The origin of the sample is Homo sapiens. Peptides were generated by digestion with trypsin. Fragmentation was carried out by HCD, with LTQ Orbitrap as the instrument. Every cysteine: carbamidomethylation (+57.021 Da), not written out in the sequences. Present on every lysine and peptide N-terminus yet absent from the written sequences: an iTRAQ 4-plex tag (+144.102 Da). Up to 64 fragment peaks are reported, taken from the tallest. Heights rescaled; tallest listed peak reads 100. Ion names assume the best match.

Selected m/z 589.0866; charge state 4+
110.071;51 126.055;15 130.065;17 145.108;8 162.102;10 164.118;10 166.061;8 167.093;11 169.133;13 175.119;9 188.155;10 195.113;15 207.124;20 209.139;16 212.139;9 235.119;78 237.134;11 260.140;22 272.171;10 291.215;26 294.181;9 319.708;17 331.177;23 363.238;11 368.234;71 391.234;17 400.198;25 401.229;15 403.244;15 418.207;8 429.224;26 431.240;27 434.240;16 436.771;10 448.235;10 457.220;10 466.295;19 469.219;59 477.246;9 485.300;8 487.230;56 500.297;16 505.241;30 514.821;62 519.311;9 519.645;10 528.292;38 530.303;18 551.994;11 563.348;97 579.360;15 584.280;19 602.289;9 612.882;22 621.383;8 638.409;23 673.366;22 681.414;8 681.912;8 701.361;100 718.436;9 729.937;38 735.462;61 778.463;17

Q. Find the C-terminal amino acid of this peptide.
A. R, arginine.

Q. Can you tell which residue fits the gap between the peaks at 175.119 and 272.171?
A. The residue mass of proline (P) is 97.053, which matches the gap of 97.052.

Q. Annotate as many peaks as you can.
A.
y1	175.119
y2	272.171
y5	638.409
y5++	319.708
y6	735.462
y6++	368.234
y8++	466.295
y9++	514.821
y10++	563.348
y11++	612.882
y12++	681.414
y13++	729.937
y14++	778.463
y14+++	519.311
b2	331.177
b3	418.207
b4	505.241
b5	602.289
b6	701.361
y5-NH3	621.383
y6-NH3	718.436
b3-H2O	400.198
b4-H2O	487.230
b5-H2O	584.280
a6	673.366
int(PP)	195.113
int(PH-CO)	207.124
int(HV-CO)	209.139
int(PH)	235.119
int(HV)	237.134
int(PVP)	294.181
int(PVPP)	391.234
int(PPPH)	429.224
int(PPHV)	431.240
int(PPPHV)	528.292
Imm-H	110.071
tag ion	145.108
y14+++ iso1	519.645
y12++ iso1	681.912

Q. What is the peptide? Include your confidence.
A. DASSPVPPPHVPPPVPPLRPR
How sure: almost certain, 99%
Other candidates: none

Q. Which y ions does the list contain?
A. y1, y2, y5, y6, y8, y9, y10, y11, y12, y13 and y14.

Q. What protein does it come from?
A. Sorbin and SH3 domain-containing protein 2 (SORBS2, O94875), residues 163 to 183.

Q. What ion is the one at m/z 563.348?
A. mz=563.348; ion=y10++; description=the last 10 residues (PPPVPPLRPR), charge 2+

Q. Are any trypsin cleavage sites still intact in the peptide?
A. No.